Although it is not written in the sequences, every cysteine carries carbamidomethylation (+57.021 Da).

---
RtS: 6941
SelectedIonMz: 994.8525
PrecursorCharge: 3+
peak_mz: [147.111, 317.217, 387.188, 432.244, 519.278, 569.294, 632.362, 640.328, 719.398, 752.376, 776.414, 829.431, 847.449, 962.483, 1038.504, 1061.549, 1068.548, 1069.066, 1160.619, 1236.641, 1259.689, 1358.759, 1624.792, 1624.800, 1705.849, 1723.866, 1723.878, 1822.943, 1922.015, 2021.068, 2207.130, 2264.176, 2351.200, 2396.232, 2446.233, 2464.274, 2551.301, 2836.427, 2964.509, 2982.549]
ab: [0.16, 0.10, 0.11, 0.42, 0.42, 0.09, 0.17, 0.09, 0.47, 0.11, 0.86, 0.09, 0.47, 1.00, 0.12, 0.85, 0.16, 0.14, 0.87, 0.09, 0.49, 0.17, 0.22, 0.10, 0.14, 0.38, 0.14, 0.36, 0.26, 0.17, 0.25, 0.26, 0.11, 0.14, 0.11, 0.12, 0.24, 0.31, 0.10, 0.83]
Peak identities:
y1+ +K 147.11
y3+ +AV 317.22
y4+ +D 432.24
y5+ +S 519.28
y6+ +L 632.36
y7+ +S 719.40
y8+ +G 776.41
y9+ +A 847.45
y10+ +D 962.48
y11+ +V 1061.55
y12+ +V 1160.62
y13+ +V 1259.69
y14+ +V 1358.76
y27+ 2396.23
b4+ 387.19
b19+ 1624.79
b20+ +V 1723.87
b21+ +V 1822.94
b22+ +V 1922.02
b23+ +V 2021.07
b24++ +D 1068.55
b25+ +A 2207.13
b26+ +G 2264.18
b27+ +S 2351.20
b28+ +L 2464.27
b29+ +S 2551.30
b32+ +DAV 2836.43
y9-H2O+ 829.43
b6-H2O+ 569.29
b7-H2O+ 640.33
b20-H2O+ 1705.85
b28-H2O+ 2446.23
prec+ 2982.55
Interpretation: SLGESIATAAAAAHSGSAAVVVVDAGSLSDAVK, probable, 90%
Modified residues: none | Chemical formula: C126H212N36O47 | Calculated monoisotopic mass: 2981.5306 Da | Error: +1.7 ppm | Bonds covered: 15 of 32 | Measured neutral mass: 2981.536 Da | Order not fixed by the main ion series: S1-E4, S5-I6, A7-A19, A31-V32

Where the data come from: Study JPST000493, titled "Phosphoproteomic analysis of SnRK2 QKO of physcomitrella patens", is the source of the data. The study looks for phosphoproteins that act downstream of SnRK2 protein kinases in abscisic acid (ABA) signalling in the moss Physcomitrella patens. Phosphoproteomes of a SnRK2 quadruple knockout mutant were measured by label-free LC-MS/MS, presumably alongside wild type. Sample details: organism: Physcomitrella patens. The enzyme used for digestion was trypsin. Analysis was carried out on TripleTOF 5600.